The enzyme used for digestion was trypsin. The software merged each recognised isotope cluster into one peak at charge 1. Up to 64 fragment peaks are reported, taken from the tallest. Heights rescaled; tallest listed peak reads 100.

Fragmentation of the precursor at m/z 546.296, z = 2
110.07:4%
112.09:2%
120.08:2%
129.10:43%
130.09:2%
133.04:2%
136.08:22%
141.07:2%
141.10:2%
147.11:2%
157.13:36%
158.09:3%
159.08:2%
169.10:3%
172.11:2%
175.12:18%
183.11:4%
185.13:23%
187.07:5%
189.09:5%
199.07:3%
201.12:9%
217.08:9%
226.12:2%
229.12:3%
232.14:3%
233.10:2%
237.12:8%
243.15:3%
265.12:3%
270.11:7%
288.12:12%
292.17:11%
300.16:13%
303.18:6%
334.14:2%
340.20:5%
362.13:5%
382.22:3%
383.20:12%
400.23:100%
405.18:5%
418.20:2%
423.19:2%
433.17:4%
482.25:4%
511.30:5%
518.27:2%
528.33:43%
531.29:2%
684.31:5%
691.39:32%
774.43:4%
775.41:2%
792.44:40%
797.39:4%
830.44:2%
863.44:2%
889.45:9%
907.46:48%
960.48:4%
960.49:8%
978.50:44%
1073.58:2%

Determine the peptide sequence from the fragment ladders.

Since the precursor at m/z 546.296 has charge 2+, its neutral mass is 1090.577 Da.

We read the y series from the C-terminus, starting from water plus a proton (19.018):
y1 175.12: +156.10 = R
y2 232.14: +57.02 = G
y3 303.18: +71.04 = A
y4 400.23: +97.05 = P
y5 528.33: +128.10 = K
y6 691.39: +163.06 = Y
y7 792.44: +101.05 = T
y8 907.46: +115.02 = D
y9 978.50: +71.04 = A
Delta mass, final y ion to intact peptide (MH+): 113.08 = L/I

b series from the N-terminal end, starting value H+ (1.007):
b2 185.13: +184.12 = possibly A + L/I (order not shown)
b3 300.16: +115.03 = D

The match is the peptide IADTYKPAGR. Its calculated mass is 1090.577 Da. Note that the steps do not separate L from I.

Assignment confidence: 99%
Peak annotations: 175.12 y_1; 232.14 y_2; 303.18 y_3; 400.23 y_4; 528.33 y_5; 691.39 y_6; 792.44 y_7; 907.46 y_8; 978.50 y_9; 185.13 b_2; 300.16 b_3; 158.09 y_1-NH3; 382.22 y_4-H2O; 511.30 y_5-NH3; 774.43 y_7-H2O; 775.41 y_7-NH3; 889.45 y_8-H2O; 960.49 y_9-H2O; 157.13 a_2; 141.10 internal-PA-CO; 159.08 internal-AD-CO; 169.10 internal-PA; 187.07 internal-AD; 189.09 internal-DT-CO; 199.07 internal-DT-H2O; 217.08 internal-DT; 226.12 internal-PAG; 237.12 internal-TY-CO; 265.12 internal-TY; 270.11 internal-ADT-H2O; 288.12 internal-ADT; 292.17 internal-YK; 112.09 imm. R-NH3; 136.08 imm. Y